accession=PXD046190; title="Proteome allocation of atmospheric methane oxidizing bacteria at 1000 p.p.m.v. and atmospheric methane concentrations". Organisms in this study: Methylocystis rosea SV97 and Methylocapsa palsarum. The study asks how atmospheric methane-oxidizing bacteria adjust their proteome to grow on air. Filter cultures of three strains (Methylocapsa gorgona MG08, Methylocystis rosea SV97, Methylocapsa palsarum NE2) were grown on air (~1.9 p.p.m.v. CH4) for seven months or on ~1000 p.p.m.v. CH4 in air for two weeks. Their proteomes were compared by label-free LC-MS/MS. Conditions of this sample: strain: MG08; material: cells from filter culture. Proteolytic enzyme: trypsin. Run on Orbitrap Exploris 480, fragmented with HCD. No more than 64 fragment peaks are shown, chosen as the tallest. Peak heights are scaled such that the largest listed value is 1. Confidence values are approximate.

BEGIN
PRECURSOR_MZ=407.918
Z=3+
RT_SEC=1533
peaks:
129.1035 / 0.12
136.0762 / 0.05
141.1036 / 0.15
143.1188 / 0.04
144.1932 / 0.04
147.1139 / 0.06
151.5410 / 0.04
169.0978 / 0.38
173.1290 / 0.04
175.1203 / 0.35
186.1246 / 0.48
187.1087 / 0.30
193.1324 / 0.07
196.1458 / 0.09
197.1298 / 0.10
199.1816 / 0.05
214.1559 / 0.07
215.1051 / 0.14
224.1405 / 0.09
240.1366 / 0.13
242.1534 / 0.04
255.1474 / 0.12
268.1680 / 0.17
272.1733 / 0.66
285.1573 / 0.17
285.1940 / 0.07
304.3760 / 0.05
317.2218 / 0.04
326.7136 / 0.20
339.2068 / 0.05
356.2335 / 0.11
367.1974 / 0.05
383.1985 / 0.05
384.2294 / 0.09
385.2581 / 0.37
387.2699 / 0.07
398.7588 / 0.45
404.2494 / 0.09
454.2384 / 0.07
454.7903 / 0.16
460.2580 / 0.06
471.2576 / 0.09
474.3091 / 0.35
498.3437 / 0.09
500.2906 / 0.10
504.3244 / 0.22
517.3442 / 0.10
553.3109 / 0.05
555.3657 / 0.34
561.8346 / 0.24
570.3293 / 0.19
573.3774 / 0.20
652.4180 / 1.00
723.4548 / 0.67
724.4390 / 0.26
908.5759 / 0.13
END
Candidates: {"VDVK(+57.02)APGIIPR": 0.90}
Modified residues: carbamidomethylation on K4
Elemental formula: C55H96N16O15
Share of listed intensity explained: 63%
Bonds covered: 10 of 10
Measured neutral mass: 1220.732 Da
Order not shown by the fragments: none
Fragment assignments:
ion	m/z
internal-AP-CO	141.1036
internal-AP	169.0978
y_1	175.1203
a_2	187.1087
y_3^2	193.1324
b_2	215.1051
y_2-NH3	255.1474
internal-PGI	268.1680
y_2	272.1733
internal-VK(+57.02)	285.1940
y_6^2	326.7136
internal-APGI	339.2068
internal-VK(+57.02)A	356.2335
y_3	385.2581
y_8^2	454.7903
internal-DVK(+57.02)A	471.2576
y_4	498.3437
y_9^2	504.3244
y_5	555.3657
y_10^2	561.8346
b_5	570.3293
y_6	652.4180
y_7	723.4548
y_8	908.5759